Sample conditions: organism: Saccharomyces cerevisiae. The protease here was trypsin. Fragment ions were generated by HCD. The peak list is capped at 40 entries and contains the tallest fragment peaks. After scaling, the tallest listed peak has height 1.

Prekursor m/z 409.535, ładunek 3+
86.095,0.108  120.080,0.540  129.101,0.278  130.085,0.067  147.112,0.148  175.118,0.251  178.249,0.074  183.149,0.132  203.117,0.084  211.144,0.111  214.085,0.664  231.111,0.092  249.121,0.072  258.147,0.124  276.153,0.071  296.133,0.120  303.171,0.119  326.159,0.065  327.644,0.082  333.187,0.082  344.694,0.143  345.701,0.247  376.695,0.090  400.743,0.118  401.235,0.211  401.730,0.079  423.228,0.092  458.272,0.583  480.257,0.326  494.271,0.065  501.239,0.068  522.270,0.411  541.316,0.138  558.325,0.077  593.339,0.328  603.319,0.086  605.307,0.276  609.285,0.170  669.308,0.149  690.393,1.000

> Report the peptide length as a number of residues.
Its length is 11 residues.

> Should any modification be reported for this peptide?
Nope.

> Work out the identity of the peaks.
147.112 y1; 276.153 y2; 423.228 y3; 609.285 y5; 129.101 y1-H2O; 130.085 y1-NH3; 258.147 y2-H2O; 120.080 Imm-F

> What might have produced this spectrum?
#1 TKDSSVDAFEK	0.99
Probable second peptide in the scan: KPLFASR, charge 2, m/z 409.75; its peaks: 175.118 y1; 333.187 y3; 480.257 y4; 593.339 y5; 690.393 y6